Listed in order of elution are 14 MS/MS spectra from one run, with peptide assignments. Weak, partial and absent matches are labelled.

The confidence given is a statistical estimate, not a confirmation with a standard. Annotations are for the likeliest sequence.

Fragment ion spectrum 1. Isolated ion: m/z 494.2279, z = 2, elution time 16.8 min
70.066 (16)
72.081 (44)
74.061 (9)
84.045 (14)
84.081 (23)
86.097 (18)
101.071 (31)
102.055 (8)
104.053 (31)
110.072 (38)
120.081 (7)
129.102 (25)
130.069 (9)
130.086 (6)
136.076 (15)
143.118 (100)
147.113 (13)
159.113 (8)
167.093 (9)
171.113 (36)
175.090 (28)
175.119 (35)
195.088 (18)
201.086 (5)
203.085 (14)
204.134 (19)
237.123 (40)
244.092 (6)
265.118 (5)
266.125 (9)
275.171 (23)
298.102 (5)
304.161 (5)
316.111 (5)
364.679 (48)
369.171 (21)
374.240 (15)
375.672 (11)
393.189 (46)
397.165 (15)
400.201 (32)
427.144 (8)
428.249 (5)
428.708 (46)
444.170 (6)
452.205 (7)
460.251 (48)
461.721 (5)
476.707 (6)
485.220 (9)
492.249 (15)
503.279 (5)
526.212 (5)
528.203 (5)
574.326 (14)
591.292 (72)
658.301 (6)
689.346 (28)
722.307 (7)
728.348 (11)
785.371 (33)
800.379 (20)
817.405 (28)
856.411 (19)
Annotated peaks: nothing assigned
Candidate peptides: no confident match

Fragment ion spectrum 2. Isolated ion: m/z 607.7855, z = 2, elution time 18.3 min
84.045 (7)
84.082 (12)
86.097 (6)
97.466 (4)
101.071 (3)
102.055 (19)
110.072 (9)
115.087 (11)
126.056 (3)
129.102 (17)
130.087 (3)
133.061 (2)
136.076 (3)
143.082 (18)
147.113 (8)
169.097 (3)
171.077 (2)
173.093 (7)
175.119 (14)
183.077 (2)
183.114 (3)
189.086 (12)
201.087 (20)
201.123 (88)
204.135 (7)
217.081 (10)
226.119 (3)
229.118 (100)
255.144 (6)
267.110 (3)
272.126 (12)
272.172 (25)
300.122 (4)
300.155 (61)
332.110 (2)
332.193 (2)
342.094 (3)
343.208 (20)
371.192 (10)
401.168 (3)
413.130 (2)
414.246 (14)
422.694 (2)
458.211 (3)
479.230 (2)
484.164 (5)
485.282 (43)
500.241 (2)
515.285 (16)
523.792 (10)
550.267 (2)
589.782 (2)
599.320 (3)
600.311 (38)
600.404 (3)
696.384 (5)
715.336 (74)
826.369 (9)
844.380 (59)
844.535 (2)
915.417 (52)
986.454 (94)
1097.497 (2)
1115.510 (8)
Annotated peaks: nothing assigned
Candidate peptides: unassigned

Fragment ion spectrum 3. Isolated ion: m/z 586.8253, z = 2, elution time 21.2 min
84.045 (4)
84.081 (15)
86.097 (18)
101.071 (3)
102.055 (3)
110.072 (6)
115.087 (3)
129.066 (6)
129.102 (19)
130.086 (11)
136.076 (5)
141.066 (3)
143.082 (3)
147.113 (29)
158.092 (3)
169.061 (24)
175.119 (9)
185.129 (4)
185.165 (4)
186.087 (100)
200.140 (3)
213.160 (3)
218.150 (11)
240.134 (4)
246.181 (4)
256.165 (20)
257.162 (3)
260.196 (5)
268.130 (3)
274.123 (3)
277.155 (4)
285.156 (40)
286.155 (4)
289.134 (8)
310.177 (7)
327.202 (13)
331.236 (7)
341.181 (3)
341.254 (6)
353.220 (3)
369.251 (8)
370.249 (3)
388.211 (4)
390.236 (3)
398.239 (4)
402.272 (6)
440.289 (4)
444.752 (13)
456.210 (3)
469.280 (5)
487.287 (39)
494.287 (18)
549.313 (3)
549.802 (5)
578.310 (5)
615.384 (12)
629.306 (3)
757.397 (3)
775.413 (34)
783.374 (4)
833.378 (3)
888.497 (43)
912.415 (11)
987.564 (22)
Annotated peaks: 84.045 (imm(Q-NH3)), 84.081 (imm(K-NH3)), 86.097 (imm(L/I)), 101.071 (imm(Q)), 129.102 (y1-H2O), 130.086 (y1-NH3), 147.113 (y1), 158.092 (a2), 169.061 (b2-NH3), 185.165 (int VL-CO), 186.087 (b2), 213.160 (int VL), 246.181 (y2), 257.162 (a3), 268.130 (b3-NH3), 274.123 (int LC[Carbamidomethyl]), 285.156 (b3), 289.134 (int C[Carbamidomethyl]K), 341.181 (int PGSV), 388.211 (y7++), 390.236 (y4), 398.239 (b4), 444.752 (y8++), 469.280 (y5-H2O), 487.287 (y5), 494.287 (y9++), 549.313 (y10-H2O++), 549.802 (y10-NH3++), 578.310 (prec-NH3++), 615.384 (y6), 757.397 (y7-H2O), 775.413 (y7), 888.497 (y8), 987.564 (y9)
Candidate peptides: {"GQVLC[Carbamidomethyl]KPGSVK": "99%"}

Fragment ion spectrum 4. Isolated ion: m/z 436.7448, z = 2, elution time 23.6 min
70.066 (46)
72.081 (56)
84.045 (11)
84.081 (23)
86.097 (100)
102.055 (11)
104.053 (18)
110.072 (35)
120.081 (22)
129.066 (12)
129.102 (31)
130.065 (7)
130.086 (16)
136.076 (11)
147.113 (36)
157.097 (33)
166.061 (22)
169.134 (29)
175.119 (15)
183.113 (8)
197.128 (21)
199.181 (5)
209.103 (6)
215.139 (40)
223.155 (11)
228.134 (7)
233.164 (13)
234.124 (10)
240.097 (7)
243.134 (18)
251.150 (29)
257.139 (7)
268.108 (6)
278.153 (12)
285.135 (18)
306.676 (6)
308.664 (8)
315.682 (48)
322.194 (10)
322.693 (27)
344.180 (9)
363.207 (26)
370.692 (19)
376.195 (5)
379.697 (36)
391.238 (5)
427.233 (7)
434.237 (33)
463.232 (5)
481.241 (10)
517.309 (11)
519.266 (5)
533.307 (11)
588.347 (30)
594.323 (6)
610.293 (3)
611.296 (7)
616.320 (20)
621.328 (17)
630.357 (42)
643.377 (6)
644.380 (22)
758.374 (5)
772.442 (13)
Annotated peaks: 84.045 (imm(E-H2O)), 84.081 (imm(K-NH3)), 86.097 (imm(L/I)), 102.055 (imm(E)), 104.053 (imm(M)), 110.072 (imm(H)), 129.102 (y1-H2O), 130.086 (y1-NH3), 147.113 (y1), 223.155 (a2), 251.150 (b2), 278.153 (y2), 344.180 (int TEI), 370.692 (y6-H2O++), 379.697 (y6++), 391.238 (y3), 427.233 (prec-H2O++), 463.232 (b4-H2O), 481.241 (b4), 594.323 (b5), 621.328 (y5)
Candidate peptides: {"LHTEIMK selected as M+1": "90%"}

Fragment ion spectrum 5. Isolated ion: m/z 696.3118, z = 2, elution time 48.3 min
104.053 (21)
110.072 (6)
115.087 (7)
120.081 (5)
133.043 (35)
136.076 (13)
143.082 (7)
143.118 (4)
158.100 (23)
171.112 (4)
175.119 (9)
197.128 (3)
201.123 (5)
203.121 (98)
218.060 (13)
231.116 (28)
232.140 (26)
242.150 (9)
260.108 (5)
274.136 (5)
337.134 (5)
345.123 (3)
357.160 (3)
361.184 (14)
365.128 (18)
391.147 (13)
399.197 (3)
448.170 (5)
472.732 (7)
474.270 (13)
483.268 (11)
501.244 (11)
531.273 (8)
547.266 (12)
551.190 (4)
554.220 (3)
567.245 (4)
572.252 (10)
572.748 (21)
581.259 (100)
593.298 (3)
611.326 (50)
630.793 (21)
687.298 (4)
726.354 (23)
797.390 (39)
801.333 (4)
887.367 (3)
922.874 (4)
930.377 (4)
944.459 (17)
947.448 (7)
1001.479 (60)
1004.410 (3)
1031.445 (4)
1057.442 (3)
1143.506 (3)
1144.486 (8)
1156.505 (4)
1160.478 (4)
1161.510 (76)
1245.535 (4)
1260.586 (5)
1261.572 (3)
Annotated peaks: nothing assigned
Candidate peptides: no confident match

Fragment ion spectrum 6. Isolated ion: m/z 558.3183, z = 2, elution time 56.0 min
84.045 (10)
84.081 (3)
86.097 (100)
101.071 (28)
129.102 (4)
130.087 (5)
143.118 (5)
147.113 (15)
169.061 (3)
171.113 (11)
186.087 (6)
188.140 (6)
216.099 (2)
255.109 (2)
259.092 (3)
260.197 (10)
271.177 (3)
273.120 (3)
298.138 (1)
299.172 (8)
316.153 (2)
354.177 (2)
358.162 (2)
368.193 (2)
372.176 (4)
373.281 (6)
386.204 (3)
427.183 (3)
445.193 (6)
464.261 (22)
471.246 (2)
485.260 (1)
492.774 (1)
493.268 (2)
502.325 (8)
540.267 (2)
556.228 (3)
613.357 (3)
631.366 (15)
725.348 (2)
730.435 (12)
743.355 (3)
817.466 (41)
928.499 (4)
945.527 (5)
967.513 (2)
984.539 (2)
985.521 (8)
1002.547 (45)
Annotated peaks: nothing assigned
Candidate peptides: unidentified

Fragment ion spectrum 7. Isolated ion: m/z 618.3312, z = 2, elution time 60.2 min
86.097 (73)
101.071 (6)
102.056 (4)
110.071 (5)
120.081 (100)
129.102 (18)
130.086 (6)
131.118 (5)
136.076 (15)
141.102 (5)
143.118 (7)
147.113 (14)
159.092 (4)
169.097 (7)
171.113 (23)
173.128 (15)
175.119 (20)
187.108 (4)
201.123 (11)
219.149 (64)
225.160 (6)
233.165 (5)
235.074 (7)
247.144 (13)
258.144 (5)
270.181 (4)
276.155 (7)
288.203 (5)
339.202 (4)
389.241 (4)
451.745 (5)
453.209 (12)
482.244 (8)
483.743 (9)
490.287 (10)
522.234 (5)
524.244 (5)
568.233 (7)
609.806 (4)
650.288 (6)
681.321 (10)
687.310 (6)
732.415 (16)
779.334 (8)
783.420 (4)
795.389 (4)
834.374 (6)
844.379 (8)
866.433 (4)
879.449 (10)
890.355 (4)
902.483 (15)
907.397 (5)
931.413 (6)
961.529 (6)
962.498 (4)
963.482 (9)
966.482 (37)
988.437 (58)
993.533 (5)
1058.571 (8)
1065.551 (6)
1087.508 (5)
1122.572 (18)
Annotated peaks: 86.097 (imm(L/I)), 102.056 (imm(E)), 129.102 (y1-H2O), 130.086 (y1-NH3), 143.118 (a2), 147.113 (y1), 171.113 (b2), 258.144 (y2-H2O), 270.181 (b3), 276.155 (y2), 339.202 (b4-H2O), 389.241 (y3), 451.745 (y8-CH4SO++), 483.743 (y8++), 732.415 (y6), 783.420 (b8-CH4SO), 879.449 (y7), 902.483 (y8-CH4SO), 966.482 (y8), 1058.571 (y10-CH4SO), 1065.551 (y9), 1122.572 (y10)
Candidate peptides: {"IGVSM[Oxidation]IE[Methyl]SLEK": "55%"}

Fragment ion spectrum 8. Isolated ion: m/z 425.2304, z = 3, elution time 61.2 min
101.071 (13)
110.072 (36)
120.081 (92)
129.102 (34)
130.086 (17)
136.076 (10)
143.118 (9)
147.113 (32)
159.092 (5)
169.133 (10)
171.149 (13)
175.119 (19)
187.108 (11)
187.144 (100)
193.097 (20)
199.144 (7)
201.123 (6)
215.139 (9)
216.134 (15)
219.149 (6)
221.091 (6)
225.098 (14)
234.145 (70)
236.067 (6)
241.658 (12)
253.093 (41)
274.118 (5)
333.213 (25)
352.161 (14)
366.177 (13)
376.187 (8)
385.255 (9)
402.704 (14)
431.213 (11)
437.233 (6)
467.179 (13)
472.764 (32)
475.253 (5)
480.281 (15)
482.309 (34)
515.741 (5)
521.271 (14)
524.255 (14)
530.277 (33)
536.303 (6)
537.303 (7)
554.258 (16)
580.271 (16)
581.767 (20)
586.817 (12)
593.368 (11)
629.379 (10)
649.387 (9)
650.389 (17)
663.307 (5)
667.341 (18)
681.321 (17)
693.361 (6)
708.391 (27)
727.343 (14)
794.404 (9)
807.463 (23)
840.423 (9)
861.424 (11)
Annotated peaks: nothing assigned
Candidate peptides: not identified

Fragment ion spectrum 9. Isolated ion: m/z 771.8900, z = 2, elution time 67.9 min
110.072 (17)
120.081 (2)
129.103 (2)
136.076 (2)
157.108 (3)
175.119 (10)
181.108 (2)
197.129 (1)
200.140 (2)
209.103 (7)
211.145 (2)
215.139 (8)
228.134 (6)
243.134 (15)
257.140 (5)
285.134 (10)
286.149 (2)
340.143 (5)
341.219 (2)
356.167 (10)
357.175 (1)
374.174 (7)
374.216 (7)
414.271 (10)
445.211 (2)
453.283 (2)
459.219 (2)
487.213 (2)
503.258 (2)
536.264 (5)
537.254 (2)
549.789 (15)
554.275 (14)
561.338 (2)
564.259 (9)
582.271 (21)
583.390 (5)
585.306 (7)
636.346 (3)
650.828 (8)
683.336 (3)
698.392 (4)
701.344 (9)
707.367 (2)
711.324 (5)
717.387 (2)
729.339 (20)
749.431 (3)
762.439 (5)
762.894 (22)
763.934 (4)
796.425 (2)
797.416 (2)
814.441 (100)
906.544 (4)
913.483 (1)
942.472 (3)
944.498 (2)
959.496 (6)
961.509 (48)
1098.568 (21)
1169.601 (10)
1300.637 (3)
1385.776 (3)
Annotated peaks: 110.072 (imm(H)), 120.081 (imm(F)), 157.108 (y1-H2O), 175.119 (y1), 181.108 (int AH-CO), 209.103 (int AH), 215.139 (a2), 243.134 (b2), 257.140 (int HF-CO), 285.134 (int HF), 286.149 (y2-NH3), 340.143 (int MAH), 356.167 (b3-H2O), 374.174 (b3), 445.211 (b4), 487.213 (int MAHF), 503.258 (y4), 549.789 (y9++), 554.275 (a5), 564.259 (b5-H2O), 582.271 (b5), 585.306 (y10++), 650.828 (y11++), 701.344 (a6), 707.367 (y12++), 711.324 (b6-H2O), 717.387 (y6), 729.339 (b6), 796.425 (y7-H2O), 797.416 (y7-NH3), 814.441 (y7), 961.509 (y8), 1098.568 (y9), 1169.601 (y10), 1300.637 (y11)
Candidate peptides: {"ELMAHFPTLAT[Formyl]QR": "85%"}

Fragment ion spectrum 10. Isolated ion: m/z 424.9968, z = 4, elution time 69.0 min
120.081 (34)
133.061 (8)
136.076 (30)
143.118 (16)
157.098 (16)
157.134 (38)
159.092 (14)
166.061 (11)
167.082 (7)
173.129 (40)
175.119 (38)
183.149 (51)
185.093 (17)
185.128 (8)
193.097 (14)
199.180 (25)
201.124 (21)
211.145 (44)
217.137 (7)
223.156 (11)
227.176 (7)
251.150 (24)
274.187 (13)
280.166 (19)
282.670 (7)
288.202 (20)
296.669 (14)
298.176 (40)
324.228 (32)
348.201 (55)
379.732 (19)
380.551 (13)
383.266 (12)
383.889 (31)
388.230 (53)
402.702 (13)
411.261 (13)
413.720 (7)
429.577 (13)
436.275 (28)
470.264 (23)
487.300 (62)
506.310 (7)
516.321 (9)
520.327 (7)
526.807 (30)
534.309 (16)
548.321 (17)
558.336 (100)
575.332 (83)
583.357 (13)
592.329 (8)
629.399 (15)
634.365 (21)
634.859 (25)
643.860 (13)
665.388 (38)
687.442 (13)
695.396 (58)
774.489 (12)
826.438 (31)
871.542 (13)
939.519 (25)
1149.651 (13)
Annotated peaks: 157.098 (a2), 167.082 (b2-H2O), 173.129 (int SI-CO), 175.119 (y1), 183.149 (int PL-CO), 185.093 (b2), 199.180 (int II-CO), 201.124 (int SI), 211.145 (int PL), 223.156 (int IH-CO), 227.176 (int II), 251.150 (int IH), 274.187 (y2), 280.166 (b3-H2O), 298.176 (b3), 324.228 (int PLL), 348.201 (y6++), 379.732 (b7++), 380.551 (b10+++), 383.266 (a4), 383.889 (y10+++), 388.230 (y3), 411.261 (b4), 413.720 (y7++), 429.577 (y11+++), 436.275 (b8++), 470.264 (y8++), 487.300 (y4), 520.327 (a5), 526.807 (y9++), 548.321 (b5), 558.336 (y5), 575.332 (y10++), 592.329 (int PLLMH), 643.860 (y11++), 695.396 (y6), 826.438 (y7), 871.542 (b8), 939.519 (y8), 1149.651 (y10)
Candidate peptides: {"PSIIHPLLMHAVNVR": "99%"}

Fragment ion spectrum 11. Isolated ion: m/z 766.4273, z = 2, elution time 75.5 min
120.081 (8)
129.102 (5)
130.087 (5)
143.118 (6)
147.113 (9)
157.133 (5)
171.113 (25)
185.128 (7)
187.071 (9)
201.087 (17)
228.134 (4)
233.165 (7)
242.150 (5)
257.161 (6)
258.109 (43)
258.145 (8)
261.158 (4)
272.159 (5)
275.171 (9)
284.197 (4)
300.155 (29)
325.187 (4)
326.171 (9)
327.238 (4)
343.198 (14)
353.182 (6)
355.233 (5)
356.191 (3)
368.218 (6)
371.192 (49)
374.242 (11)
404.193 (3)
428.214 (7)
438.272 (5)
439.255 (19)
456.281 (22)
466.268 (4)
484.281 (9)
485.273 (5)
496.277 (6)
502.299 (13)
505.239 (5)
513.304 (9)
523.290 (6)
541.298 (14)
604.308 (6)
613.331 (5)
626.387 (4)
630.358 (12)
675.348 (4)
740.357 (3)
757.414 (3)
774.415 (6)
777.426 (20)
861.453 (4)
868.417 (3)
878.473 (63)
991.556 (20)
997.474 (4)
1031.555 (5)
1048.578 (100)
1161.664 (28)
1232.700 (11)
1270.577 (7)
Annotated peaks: nothing assigned
Candidate peptides: unidentified

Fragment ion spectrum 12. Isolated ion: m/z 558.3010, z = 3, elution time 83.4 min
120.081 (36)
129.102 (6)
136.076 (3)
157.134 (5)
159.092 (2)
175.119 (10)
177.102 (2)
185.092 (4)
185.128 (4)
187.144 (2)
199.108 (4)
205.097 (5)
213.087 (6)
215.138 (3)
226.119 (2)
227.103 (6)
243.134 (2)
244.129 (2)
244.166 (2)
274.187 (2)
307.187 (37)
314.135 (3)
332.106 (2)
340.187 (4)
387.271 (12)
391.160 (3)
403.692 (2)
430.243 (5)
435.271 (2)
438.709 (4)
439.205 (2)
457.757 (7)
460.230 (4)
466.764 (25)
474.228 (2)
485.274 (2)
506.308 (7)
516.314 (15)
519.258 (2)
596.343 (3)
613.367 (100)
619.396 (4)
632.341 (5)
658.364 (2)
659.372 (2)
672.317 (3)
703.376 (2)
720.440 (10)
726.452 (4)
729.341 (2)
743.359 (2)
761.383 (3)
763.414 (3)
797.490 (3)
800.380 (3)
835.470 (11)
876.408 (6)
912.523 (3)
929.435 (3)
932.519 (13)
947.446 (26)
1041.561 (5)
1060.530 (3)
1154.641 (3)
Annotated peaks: 120.081 (imm(F)), 157.134 (int AI-CO), 175.119 (y1), 177.102 (int FG-CO), 185.128 (int AI), 199.108 (int PE-CO), 205.097 (int FG), 227.103 (int PE), 307.187 (y5++), 340.187 (int IPE), 387.271 (y3), 516.314 (y4), 596.343 (y5-NH3), 613.367 (y5), 672.317 (b6), 726.452 (y6), 797.490 (y7), 876.408 (b8), 929.435 (b9-H2O), 947.446 (b9), 1060.530 (b10)
Candidate peptides: {"VTQEDVFGAIPEVLR": "70%", "VTQEDVFGAIEPVLR": "5%"}

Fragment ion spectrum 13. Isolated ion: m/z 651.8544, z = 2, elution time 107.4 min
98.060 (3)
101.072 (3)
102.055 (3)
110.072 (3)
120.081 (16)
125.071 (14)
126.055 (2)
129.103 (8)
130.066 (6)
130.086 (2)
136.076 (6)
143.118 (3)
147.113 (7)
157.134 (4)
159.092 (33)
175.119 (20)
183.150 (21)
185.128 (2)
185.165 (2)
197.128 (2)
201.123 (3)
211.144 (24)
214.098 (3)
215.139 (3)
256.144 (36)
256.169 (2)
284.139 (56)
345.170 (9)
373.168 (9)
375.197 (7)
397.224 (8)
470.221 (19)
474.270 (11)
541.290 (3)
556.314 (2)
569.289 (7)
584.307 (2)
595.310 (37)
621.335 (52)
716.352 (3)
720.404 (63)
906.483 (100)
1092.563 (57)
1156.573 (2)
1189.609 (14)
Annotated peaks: nothing assigned
Candidate peptides: not identified

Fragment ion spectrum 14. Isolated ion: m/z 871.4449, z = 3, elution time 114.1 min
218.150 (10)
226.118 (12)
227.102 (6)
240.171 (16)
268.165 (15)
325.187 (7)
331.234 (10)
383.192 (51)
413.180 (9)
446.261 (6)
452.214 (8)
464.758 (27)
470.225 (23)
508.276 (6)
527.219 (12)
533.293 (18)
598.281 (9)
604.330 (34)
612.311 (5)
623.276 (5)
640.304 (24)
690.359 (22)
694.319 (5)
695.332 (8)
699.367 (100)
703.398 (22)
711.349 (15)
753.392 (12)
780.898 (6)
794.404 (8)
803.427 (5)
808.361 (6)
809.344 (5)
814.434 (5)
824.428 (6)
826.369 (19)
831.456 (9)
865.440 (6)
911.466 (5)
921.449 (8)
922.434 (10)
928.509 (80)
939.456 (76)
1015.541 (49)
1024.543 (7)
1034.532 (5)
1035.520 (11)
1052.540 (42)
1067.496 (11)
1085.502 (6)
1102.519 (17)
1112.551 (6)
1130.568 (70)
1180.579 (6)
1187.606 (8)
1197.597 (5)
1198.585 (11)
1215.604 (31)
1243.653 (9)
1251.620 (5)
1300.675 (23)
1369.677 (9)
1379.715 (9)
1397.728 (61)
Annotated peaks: nothing assigned
Candidate peptides: unidentified

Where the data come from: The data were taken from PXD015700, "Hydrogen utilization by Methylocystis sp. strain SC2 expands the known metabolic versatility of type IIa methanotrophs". Sample organism: Methylocystis hydrogenophila. The study tests whether the type IIa methanotroph Methylocystis sp. strain SC2 can use hydrogen together with methane to raise biomass and protein yield. Cultures were grown at different CH4/O2 ratios with or without added H2, and their proteomes were compared by label-free proteomics. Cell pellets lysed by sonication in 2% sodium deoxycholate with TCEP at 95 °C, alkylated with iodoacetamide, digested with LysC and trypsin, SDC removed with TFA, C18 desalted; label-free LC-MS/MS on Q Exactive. Experimental condition: strain: SC2; material: cells. Cleaved with trypsin. Instrument of acquisition: Q Exactive.